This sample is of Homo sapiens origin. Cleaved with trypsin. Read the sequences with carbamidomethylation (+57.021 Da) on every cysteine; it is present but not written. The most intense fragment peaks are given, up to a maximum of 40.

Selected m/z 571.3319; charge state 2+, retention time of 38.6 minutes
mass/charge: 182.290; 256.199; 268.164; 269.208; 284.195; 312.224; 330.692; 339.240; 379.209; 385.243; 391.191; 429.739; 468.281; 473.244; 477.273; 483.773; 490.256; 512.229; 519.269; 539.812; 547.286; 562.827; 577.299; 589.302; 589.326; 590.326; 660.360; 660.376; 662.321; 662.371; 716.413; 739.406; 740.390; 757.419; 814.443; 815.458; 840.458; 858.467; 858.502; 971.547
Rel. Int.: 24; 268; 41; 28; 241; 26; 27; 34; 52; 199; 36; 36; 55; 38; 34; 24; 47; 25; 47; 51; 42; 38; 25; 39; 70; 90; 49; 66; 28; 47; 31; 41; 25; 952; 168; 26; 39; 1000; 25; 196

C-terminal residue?
K (lysine).

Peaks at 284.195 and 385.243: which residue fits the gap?
Difference 101.048, in line with threonine (T) (residue mass 101.048).

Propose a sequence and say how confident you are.
LGLTPEQKQK - almost certain, 99%

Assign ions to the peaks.
a3	256.199
b3	284.195
y5^2	330.692
y6^2	379.209
b4	385.243
y7^2	429.739
y8-H2O^2	477.273
precursor-NH3^2	562.827
y5	660.360
b7	739.406
y6-NH3	740.390
y6	757.419
y7-H2O	840.458
y7	858.467
y8	971.547